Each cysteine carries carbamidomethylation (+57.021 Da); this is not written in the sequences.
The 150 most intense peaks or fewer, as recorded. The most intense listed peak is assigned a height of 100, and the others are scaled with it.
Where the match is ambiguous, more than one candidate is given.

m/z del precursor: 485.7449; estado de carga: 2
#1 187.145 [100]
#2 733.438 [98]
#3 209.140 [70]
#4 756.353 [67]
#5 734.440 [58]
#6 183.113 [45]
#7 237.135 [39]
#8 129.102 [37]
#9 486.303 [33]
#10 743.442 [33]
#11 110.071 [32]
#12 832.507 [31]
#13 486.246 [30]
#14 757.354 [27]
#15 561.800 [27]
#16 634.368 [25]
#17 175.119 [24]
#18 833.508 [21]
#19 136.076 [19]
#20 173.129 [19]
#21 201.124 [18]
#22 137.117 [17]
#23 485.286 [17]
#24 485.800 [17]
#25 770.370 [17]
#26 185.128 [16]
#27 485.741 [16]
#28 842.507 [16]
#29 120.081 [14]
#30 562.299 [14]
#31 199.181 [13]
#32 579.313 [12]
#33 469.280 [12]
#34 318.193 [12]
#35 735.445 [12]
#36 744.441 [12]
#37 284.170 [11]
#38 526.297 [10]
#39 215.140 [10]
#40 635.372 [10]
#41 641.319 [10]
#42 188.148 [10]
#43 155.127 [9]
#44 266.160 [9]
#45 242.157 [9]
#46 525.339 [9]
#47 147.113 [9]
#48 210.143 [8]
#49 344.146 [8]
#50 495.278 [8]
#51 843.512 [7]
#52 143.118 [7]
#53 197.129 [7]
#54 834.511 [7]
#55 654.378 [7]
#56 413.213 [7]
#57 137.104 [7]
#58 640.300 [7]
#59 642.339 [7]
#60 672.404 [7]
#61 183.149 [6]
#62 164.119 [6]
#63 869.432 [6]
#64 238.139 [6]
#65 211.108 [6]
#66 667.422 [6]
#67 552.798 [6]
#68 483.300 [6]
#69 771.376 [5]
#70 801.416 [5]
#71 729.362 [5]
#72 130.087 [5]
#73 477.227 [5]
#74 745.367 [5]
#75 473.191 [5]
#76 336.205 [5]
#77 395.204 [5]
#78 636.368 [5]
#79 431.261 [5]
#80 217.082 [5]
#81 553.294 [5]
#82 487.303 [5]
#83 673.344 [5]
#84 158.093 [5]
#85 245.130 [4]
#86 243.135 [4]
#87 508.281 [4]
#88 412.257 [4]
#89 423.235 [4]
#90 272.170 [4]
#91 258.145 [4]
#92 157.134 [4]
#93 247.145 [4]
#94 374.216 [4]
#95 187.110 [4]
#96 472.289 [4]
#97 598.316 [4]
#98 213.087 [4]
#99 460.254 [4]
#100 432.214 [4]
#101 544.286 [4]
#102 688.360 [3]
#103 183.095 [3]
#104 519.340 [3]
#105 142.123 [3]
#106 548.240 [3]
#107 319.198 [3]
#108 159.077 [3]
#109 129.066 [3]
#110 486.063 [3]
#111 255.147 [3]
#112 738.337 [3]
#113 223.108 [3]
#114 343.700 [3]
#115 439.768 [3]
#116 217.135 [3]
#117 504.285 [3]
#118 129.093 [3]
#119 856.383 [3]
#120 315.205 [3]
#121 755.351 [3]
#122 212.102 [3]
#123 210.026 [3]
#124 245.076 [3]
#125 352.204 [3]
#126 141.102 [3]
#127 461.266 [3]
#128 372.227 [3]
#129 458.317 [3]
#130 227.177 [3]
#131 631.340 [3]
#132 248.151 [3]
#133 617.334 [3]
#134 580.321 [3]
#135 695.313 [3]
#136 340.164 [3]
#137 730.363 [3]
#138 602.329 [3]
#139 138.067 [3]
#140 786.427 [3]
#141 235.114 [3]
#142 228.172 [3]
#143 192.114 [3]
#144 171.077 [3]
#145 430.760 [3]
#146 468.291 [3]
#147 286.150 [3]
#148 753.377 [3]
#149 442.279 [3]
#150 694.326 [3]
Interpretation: TIDDLEEK[Label:13C(6)15N(2)]
Confidence: 99%
Could also be: nothing close
Modifications: a heavy SILAC label on K8; Chemical formula: C34[13C]6H67N7[15N]2O18; Error: +0.7 ppm; Matched intensity: 21%; Backbone bonds with an ion: 7 of 7; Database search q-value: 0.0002; Protein's organism: Homo sapiens; Stretches of unproven order: none
Fragment assignments: [(187.15, "a2"), (756.35, "y6"), (757.35, "y6+i"), (137.12, "y1-H2O"), (284.17, "y2"), (526.30, "y4"), (215.14, "b2"), (641.32, "y5"), (188.15, "a2+i"), (155.13, "y1"), (266.16, "y2-H2O"), (344.15, "int(IDD)"), (197.13, "b2-H2O"), (413.21, "y3"), (869.43, "y7"), (477.23, "parent-NH3²⁺"), (473.19, "int(DDLE)"), (395.20, "y3-H2O"), (508.28, "y4-H2O"), (738.34, "y6-H2O")]

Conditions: Biological source: Homo sapiens. The sample: strain: PC-3; material: cells; extract: streptavidin pull-down of APEX-biotinylated proteins; silac mix: light empty-vector APEX control and heavy APEX-G3BP1. Digestion protease: trypsin. Recorded with HCD fragmentation (instrument: Orbitrap Fusion Lumos).